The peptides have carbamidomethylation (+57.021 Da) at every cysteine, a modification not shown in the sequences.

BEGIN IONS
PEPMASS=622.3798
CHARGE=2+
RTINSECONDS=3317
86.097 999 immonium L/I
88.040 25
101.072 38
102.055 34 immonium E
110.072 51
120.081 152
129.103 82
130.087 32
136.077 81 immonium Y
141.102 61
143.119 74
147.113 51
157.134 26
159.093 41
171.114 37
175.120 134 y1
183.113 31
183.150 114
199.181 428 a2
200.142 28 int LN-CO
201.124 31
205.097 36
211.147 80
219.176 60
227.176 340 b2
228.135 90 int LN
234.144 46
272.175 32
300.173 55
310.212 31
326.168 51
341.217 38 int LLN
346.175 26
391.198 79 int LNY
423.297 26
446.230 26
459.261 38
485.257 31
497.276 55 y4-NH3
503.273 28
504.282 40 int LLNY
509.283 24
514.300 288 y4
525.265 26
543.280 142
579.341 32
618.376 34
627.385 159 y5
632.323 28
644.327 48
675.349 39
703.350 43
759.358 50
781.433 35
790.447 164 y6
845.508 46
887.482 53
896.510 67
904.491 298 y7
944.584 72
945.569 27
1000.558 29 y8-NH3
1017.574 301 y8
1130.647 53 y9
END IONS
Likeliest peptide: ILLNYLPLER
Confidence in the match: near certain
Alternative assignments: none
Formula: C59H98N14O15
Calculated monoisotopic mass: 1242.7336 Da
Share of listed intensity explained: 63%
Bonds covered: 7 of 9
Protein: TBC1 domain family member 13 (TBC1D13, Q9NVG8)
Protein positions: 47-56
Taxon: Homo sapiens
Observed mass: 1242.745 Da
Residues the ladder does not order: P7-E9
Looks chimeric with: IPIVSSLADPLDTPPDSK [z=3] - y1 147.113, y2 234.144, b4 423.297, y5 543.280, y6 644.327, y7 759.358, b9 896.510

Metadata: Source species: Homo sapiens. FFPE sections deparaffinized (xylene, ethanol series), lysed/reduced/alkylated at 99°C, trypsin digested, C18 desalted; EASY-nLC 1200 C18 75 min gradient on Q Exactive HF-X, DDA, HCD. Experimental condition: material: kidney biopsy, formalin-fixed paraffin-embedded; clinical group: focal segmental glomerulosclerosis (children). The protein sample was treated with trypsin for digestion. Fragmentation technique: HCD.